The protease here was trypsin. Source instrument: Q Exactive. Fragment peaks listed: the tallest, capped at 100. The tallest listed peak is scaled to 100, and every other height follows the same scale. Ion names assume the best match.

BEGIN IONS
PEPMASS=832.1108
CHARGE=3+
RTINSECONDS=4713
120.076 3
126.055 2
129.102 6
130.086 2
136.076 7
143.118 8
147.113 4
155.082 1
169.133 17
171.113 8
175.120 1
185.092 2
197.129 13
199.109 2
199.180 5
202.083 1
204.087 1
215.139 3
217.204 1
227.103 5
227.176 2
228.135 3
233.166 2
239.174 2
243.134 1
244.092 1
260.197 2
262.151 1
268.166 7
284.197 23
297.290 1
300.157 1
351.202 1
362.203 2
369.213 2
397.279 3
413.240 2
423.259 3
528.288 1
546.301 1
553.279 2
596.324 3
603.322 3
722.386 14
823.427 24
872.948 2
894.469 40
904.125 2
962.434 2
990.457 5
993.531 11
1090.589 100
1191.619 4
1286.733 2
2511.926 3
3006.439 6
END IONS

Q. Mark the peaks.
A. y1-H2O = 129.102 | y1-NH3 = 130.086 | immonium Y = 136.076 | a2 = 143.118 | y1 = 147.113 | PV-CO internal = 169.133 | b2 = 171.113 | PV internal = 197.129 | TP internal = 199.109 | II-CO internal = 199.180 | NS internal = 202.083 | LT internal = 215.139 | II internal = 227.176 | IE internal = 243.134 | EN internal = 244.092 | y2 = 260.197 | PVA internal = 268.166 | b3 = 284.197 | TPVA internal = 369.213 | b4 = 397.279 | y3 = 423.259 | y11²⁺ = 596.324 | y6 = 722.386 | y7 = 823.427 | y8 = 894.469 | y9 = 993.531 | y10 = 1090.589 | y11 = 1191.619 | y12-H2O = 1286.733

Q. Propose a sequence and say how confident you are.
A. GIIIENSNTTFLTPVATGNQYLK
Chance of being right: 99%

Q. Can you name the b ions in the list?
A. b2, b3 and b4.